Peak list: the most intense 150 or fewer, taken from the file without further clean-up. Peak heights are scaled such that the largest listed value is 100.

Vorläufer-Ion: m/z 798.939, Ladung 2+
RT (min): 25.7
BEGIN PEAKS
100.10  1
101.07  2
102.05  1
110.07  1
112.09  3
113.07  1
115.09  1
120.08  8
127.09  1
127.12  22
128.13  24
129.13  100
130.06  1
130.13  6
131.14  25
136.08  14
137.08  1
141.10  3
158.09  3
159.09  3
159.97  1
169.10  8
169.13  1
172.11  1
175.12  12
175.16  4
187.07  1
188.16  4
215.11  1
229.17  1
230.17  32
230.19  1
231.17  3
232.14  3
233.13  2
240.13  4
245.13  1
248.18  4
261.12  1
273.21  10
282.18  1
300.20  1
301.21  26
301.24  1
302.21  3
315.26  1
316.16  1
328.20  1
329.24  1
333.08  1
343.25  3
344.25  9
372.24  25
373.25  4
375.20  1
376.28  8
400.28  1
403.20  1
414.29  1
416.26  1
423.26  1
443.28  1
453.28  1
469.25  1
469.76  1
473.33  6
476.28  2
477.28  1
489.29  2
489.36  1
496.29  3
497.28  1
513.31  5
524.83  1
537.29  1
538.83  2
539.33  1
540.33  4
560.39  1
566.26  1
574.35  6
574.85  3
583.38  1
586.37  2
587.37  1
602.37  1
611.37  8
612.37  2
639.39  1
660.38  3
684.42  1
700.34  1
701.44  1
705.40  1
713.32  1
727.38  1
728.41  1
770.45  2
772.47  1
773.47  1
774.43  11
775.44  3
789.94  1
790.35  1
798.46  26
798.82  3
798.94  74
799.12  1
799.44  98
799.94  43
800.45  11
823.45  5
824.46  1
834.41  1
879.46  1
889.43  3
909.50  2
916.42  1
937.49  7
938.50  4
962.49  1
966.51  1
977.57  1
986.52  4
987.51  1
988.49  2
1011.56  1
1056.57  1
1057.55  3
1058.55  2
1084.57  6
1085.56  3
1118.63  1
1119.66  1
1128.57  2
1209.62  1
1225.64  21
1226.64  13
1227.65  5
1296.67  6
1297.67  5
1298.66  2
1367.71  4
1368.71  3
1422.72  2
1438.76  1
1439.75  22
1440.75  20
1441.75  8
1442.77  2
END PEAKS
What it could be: {"(+229.16)-AAPAAYYFPAIGR": 0.99}
Chemical formula: C74[13C]4H114N17[15N]O18
Share of listed intensity explained: 77%
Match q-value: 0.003
From protein: TonB-dependent receptor (D0Y83_08845, A0A222EW14)
Precursor neutral mass: 1595.863 Da
Residues the ladder does not order: A10-I11
Peaks accounted for: 112.09 is imm. R-NH3; 120.08 is imm. F; 127.12 is reporter ion; 128.13 is reporter ion; 129.13 is reporter ion; 130.13 is reporter ion; 131.14 is reporter ion; 136.08 is imm. Y; 137.08 is imm. Y M+1; 141.10 is int AP-CO; 158.09 is y1-NH3; 169.10 is int AP; 175.12 is y1; 215.11 is y2-NH3; 230.17 is whole tag; 231.17 is whole tag M+1; 232.14 is y2; 240.13 is int APA; 245.13 is int FP; 273.21 is a1; 282.18 is int PAI; 301.21 is b1; 302.21 is b1 M+1; 328.20 is y3-NH3; 344.25 is a2; 372.24 is b2; 373.25 is b2 M+1; 403.20 is int PAAY; 416.26 is y4; 496.29 is y5-NH3; 497.28 is y5-NH3 M+1; 540.33 is b4; 566.26 is int PAAYY; 583.38 is a5; 611.37 is b5; 612.37 is b5 M+1; 660.38 is y6; 713.32 is int PAAYYF; 774.43 is b6; 775.44 is b6 M+1; 789.94 is p-H2O++; 798.94 is p++; 799.44 is p++ M+1; 799.94 is p++ M+2; 800.45 is p++ M+3; 823.45 is y7; 824.46 is y7 M+1; 909.50 is a7; 937.49 is b7; 938.50 is b7 M+1; 986.52 is y8; 987.51 is y8 M+1; 1056.57 is a8; 1057.55 is y9; 1058.55 is y9 M+1; 1084.57 is b8; 1085.56 is b8 M+1; 1128.57 is y10; 1225.64 is y11; 1226.64 is y11 M+1; 1227.65 is y11 M+2; 1296.67 is y12; 1297.67 is y12 M+1

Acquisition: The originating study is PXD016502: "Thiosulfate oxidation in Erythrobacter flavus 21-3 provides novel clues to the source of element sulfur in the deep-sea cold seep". Sample organism: Qipengyuania flava. Conditions of this sample: strain: 21-3; genome: CP032228; material: cells; genotype: wild type; medium: 2216E marine broth in artificial seawater. Digestion protease: trypsin. MS instrument: Q Exactive Plus | fragmentation: HCD.